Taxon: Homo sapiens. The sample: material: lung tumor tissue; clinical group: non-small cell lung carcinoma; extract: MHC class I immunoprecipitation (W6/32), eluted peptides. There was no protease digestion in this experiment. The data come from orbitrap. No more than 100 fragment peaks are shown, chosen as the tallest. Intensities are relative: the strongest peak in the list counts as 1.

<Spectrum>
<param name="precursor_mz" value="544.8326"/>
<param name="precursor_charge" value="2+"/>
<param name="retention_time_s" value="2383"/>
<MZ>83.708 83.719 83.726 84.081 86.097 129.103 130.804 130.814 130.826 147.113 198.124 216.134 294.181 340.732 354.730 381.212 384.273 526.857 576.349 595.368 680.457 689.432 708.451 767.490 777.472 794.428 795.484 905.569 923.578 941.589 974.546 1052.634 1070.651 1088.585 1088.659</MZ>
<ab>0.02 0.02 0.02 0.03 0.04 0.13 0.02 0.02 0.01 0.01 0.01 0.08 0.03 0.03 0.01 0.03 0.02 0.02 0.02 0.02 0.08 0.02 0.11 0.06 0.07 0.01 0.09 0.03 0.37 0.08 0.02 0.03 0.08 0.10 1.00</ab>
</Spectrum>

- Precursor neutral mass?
  1087.651 Da, which is the difference m/z − 1.00728 multiplied by 2.

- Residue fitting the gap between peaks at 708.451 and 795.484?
  Gap of 87.033 observed, consistent with residue mass 87.032 for serine (S).

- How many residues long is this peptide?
  10 residues in total.

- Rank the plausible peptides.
  1. RVKGPGISKF	0.99

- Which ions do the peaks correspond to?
  294.18 y2; 381.21 y3; 384.27 b3; 595.37 b6; 708.45 b7; 354.73 b7++; 795.48 b8; 923.58 b9; 777.47 b8-H2O; 905.57 b9-H2O; 680.46 a7; 767.49 a8; 1088.66 precursor; 84.08 Imm-K-NH3; 86.10 Imm-L/I